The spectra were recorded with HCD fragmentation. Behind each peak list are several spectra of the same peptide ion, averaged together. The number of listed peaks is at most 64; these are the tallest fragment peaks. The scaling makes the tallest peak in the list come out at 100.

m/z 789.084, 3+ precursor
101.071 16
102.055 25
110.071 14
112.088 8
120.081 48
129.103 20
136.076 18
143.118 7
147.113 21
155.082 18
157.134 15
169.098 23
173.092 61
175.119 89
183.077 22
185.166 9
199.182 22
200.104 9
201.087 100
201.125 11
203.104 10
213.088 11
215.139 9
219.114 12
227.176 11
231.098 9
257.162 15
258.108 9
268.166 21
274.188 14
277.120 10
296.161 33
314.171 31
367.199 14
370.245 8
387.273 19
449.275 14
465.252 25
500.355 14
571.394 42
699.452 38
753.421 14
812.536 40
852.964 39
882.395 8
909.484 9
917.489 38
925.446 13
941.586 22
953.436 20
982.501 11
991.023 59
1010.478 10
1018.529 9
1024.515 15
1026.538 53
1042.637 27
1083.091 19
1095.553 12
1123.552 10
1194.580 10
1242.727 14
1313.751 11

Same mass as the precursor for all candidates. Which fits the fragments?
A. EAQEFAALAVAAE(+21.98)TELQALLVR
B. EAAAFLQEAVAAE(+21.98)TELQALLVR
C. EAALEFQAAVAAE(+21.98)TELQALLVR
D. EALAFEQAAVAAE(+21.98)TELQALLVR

The answer is D, EALAFEQAAVAAE(+21.98)TELQALLVR.

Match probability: 99%
Ions assigned: 101.071 is imm Q, 102.055 is a1, 112.088 is imm R-NH3, 120.081 is imm F, 173.092 is a2, 175.119 is y1, 183.077 is b2-H2O, 199.182 is internal LL-CO, 200.104 is internal QA, 201.087 is b2, 203.104 is internal TE-CO, 213.088 is internal TE-H2O, 219.114 is internal AF, 227.176 is internal LL, 231.098 is internal TE, 257.162 is y2-NH3, 258.108 is internal EQ, 274.188 is y2, 277.120 is internal FE, 296.161 is b3-H2O, 314.171 is b3, 367.199 is b4-H2O, 370.245 is y3-NH3, 387.273 is y3, 500.355 is y4, 571.394 is y5, 699.452 is y6, 753.421 is y14 2+, 812.536 is y7, 852.964 is y16 2+, 917.489 is y17 2+, 941.586 is y8, 982.501 is y18-NH3 2+, 991.023 is y18 2+, 1026.538 is y19 2+, 1042.637 is y9, 1083.091 is y20 2+